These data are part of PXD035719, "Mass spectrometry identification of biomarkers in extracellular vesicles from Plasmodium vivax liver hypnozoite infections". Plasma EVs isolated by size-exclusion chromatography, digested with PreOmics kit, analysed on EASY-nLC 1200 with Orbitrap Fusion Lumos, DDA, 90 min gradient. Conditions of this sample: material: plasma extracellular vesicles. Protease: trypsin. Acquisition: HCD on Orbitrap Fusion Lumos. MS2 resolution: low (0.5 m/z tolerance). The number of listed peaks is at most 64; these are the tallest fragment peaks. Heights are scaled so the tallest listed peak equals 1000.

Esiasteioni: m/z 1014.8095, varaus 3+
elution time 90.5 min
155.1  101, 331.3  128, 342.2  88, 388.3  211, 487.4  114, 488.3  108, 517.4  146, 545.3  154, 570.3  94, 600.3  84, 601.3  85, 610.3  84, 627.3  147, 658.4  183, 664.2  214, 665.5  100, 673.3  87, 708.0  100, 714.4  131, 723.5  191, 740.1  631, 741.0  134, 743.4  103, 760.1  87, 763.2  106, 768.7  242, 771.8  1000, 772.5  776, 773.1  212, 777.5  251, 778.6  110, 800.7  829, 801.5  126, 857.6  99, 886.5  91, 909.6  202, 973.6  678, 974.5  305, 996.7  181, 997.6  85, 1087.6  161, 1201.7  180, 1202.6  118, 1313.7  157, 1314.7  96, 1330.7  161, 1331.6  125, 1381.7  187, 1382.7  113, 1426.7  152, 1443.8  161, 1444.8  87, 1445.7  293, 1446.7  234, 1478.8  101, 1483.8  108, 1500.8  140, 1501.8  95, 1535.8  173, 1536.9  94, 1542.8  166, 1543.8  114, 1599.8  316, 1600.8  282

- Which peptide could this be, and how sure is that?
  GPQFDLIDESNNIGPPM[Oxidation]NNPVLM[Oxidation]EGPSK
Confidence in the match: 99%

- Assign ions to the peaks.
  771.8  y14²⁺
800.7  y15²⁺
973.6  y9
1599.8  y15
974.5  y9 M+1
1445.7  y13
1600.8  y15 M+1
777.5  y7
1446.7  y13 M+1
664.2  y6
388.3  y4
723.5  y13²⁺
658.4  b6
1201.7  y11
1542.8  y14
1443.8  b13
1087.6  y10
1330.7  b12
1313.7  b12-NH3
545.3  b5
1426.7  b13-NH3
517.4  y5
1500.8  b14
331.3  y3
1202.6  y11 M+1
487.4  y9²⁺
1543.8  y14 M+1
778.6  y7 M+1
1483.8  b14-NH3
155.1  b2
1314.7  b12-NH3 M+1
1501.8  b14 M+1
886.5  b8

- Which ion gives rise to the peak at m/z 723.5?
  The peak at m/z 723.5 comes from y13²⁺, that is, the last 13 residues (PMNNPVLMEGPSK), charge 2+.

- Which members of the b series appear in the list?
  b2, b5, b6, b8, b12, b13 and b14.